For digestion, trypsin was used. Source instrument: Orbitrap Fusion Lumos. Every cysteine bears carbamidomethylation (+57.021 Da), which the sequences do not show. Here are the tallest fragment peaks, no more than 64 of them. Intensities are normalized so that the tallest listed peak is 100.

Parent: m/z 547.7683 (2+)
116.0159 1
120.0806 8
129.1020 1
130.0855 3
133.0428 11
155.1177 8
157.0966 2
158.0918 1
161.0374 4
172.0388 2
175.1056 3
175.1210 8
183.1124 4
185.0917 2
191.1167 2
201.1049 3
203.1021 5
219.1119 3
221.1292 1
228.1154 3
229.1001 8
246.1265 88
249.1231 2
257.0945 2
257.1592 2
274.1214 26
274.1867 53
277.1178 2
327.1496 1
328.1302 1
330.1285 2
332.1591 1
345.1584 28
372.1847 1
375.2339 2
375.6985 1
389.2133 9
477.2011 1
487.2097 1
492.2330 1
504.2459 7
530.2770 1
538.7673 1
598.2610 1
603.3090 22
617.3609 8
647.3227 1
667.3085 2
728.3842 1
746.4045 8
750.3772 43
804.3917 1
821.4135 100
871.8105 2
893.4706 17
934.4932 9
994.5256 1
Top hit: CLAFVDDVR
Probability correct: 99%
Other candidates: none
Modifications: only the fixed ones
Elemental formula: C47H75N13O15S
Theoretical neutral mass: 1093.5226 Da
Precursor error: -0.5 ppm
Matched intensity: 80%
Bond coverage: 8 of 8
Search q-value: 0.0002
Annotation: 821.4135 (y7+), 246.1265 (a2+), 274.1867 (y2+), 750.3772 (y6+), 345.1584 (b3+), 274.1214 (b2+), 603.3090 (y5+), 133.0428 (a1+), 389.2133 (y3+), 934.4932 (y8+), 120.0806 (immonium F), 175.1210 (y1+), 504.2459 (y4+), 219.1119 (int(AF)), 330.1285 (int(VDD)), 257.1592 (y2-NH3+), 191.1167 (int(AF-CO)), 804.3917 (y7-NH3+), 327.1496 (b3-H2O+), 372.1847 (y3-NH3+), 487.2097 (y4-NH3+), 158.0918 (y1-NH3+), 538.7673 (precursor-H2O++)